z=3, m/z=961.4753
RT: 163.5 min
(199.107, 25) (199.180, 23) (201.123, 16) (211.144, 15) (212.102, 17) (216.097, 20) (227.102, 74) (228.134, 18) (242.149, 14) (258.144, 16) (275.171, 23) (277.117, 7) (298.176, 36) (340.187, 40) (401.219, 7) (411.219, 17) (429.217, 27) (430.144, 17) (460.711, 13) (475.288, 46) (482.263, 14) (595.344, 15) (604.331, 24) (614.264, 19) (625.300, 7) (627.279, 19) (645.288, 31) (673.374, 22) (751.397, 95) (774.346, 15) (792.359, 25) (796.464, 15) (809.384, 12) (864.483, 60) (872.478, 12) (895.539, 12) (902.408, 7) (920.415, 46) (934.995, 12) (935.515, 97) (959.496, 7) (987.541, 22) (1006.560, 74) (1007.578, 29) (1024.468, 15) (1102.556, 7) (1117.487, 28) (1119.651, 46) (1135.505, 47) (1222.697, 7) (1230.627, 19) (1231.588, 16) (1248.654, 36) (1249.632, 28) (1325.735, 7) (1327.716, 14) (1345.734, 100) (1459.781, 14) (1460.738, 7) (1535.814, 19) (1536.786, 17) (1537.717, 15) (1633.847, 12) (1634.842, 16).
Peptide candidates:
1. SPLMSEFQSQISSN[Deamidated]PELAAIFESIQK (low, 45%)
2. SPLMSEFQSQISSNPELAAIFESIQK picked at isotope +1 (very low, 30%)
3. something else (very low, 25%)
Peak assignments, taking the likeliest candidate: 275.171 -> y(2), 475.288 -> y(4), 604.331 -> y(5), 751.397 -> y(6), 864.483 -> y(7), 935.515 -> y(8), 1006.560 -> y(9), 1119.651 -> y(10), 1345.734 -> y(12), 673.374 -> y(12)^2, 1634.842 -> y(15), 298.176 -> b(3), 429.217 -> b(4), 645.288 -> b(6), 792.359 -> b(7), 920.415 -> b(8), 1135.505 -> b(10), 258.144 -> y(2)-17, 1327.716 -> y(12)-18, 627.279 -> b(6)-18, 774.346 -> b(7)-18, 902.408 -> b(8)-18, 1117.487 -> b(10)-18, 401.219 -> a(4), 199.107 -> int(PE-28), 201.123 -> int(IS), 211.144 -> int(PL), 216.097 -> int(QS), 227.102 -> int(PE), 242.149 -> int(QI), 277.117 -> int(EF), 340.187 -> int(PEL), 482.263 -> int(PELAA), 595.344 -> int(PELAAI)

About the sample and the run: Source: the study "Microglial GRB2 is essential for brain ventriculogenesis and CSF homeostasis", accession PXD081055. The sample is from Mus musculus. Sample conditions: material: whole brain; genotype: wild type (Grb2 fl/fl control). The sample was digested using trypsin. Acquisition: HCD on Q Exactive Plus.